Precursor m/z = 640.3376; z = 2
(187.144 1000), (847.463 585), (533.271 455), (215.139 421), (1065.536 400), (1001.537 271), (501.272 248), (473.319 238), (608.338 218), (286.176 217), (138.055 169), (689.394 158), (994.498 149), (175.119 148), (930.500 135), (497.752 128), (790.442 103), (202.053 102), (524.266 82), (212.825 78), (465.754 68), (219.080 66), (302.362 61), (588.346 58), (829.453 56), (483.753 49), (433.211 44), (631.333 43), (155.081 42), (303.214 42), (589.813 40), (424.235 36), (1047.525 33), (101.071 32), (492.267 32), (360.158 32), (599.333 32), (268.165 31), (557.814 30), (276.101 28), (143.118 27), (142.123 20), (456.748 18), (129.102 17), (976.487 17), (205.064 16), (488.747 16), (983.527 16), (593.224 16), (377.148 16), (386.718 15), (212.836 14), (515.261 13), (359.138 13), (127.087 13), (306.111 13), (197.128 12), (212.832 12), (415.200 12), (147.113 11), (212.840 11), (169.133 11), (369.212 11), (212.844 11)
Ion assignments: 175.119 y1 +R, 303.214 y2 +K, 473.319 y4 +GL, 588.346 y5 +D, 689.394 y6 +T, 790.442 y7 +T, 847.463 y8 +G, 424.235 y8²⁺, 994.498 y9 +M[Oxidation], 497.752 y9²⁺, 1065.536 y10 +A, 533.271 y10²⁺, 589.813 y11²⁺ +I, 215.139 b2 +TI, 286.176 b3 +A, 433.211 b4 +M[Oxidation], 386.718 y7-H2O²⁺, 829.453 y8-H2O, 930.500 y9-CH4SO, 976.487 y9-H2O, 465.754 y9-CH4SO²⁺, 488.747 y9-H2O²⁺, 1001.537 y10-CH4SO, 1047.525 y10-H2O, 501.272 y10-CH4SO²⁺, 524.266 y10-H2O²⁺, 557.814 y11-CH4SO²⁺, 197.128 b2-H2O, 268.165 b3-H2O, 369.212 b4-CH4SO, 415.200 b4-H2O, 187.144 a2, 608.338 precursor-CH4SO²⁺, 631.333 precursor-H2O²⁺, 205.064 int. M[Oxidation]G, 219.080 int. AM[Oxidation], 276.101 int. AM[Oxidation]G, 306.111 int. M[Oxidation]GT, 377.148 int. AM[Oxidation]GT
Peptide call: TIAM[Oxidation]GTTDGLKR (high)
Chemical formula: C52H94N16O19S
Calculated mass: 1278.6602 Da
Share of listed intensity explained: 87%
Source protein: ATP synthase subunit beta (atpD, Q5ZRA1)
Stretches of unproven order: G9-L10

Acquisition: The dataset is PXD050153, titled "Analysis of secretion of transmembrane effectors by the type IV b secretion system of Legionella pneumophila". The sample material stems from Legionella pneumophila. enzyme=trypsin. MS2 spectra: HCD, acquired on Q Exactive.